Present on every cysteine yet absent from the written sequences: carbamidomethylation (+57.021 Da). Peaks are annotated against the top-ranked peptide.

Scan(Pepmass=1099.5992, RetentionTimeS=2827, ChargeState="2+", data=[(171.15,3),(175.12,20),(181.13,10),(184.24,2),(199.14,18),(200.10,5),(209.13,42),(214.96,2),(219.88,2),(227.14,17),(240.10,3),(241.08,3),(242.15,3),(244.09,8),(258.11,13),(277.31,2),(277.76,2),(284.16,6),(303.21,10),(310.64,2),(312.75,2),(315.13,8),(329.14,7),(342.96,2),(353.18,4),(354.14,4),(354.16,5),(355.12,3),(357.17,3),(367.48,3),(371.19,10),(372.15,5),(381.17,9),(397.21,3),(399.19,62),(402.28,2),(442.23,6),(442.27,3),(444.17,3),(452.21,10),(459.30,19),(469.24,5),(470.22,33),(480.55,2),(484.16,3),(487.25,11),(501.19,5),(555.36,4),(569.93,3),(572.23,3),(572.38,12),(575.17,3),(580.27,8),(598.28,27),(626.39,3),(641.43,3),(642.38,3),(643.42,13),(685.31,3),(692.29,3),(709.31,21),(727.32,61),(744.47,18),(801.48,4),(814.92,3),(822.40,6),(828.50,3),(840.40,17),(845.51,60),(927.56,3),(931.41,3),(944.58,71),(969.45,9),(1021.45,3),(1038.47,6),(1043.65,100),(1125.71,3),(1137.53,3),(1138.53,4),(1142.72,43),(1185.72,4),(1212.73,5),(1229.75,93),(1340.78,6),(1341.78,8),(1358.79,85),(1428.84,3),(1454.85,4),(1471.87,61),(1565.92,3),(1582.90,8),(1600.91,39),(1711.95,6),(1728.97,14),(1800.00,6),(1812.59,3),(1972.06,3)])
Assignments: y1 +R = 175.12 | y2 +K = 303.21 | y3 +V = 402.28 | y4 +G = 459.30 | y5 +L = 572.38 | y6 +A = 643.42 | y7 +T = 744.47 | y8 +T = 845.51 | y9 +V = 944.58 | y10 +V = 1043.65 | y11 +V = 1142.72 | y12 +S = 1229.75 | y13 +E = 1358.79 | y14 +L = 1471.87 | y15 +E = 1600.91 | y16 +Q = 1728.97 | y17 +A = 1800.00 | y19 +GD = 1972.06 | b2 +[Acetyl]-LA = 227.14 | b3 +G = 284.16 | b4 +D = 399.19 | b5 +A = 470.22 | b6 +Q = 598.28 | b7 +E = 727.32 | b8 +L = 840.40 | b9 +E = 969.45 | y4-NH3 = 442.27 | y5-NH3 = 555.36 | y6-NH3 = 626.39 | y9-NH3 = 927.56 | y12-NH3 = 1212.73 | y13-H2O = 1340.78 | y14-NH3 = 1454.85 | y15-H2O = 1582.90 | y16-NH3 = 1711.95 | b2-H2O = 209.13 | b4-H2O = 381.17 | b5-H2O = 452.21 | b6-H2O = 580.27 | b7-H2O = 709.31 | b8-H2O = 822.40 | b10-H2O = 1038.47 | b11-H2O = 1137.53 | a2 = 199.14 | a4 = 371.19 | a5 = 442.23 | int AQ = 200.10 | int QE-H2O = 240.10 | int ALG = 242.15 | int AGD = 244.09 | int QE = 258.11 | int DAQ = 315.13 | int AQE = 329.14 | int GDAQ = 372.15 | int DAQE = 444.17 | b11-H2O iso1 = 1138.53 | y13-H2O iso1 = 1341.78
Suggested sequence: [Acetyl]-LAGDAQELESVVVTTALGVKR, 80%; alternatively something unlisted, 20%
Neutral mass: 2197.184 Da

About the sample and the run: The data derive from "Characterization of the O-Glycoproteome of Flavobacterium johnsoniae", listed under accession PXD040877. Sample organism: Flavobacterium johnsoniae UW101. Enzyme used for proteolysis: trypsin. Acquisition instrument: Orbitrap Fusion Lumos.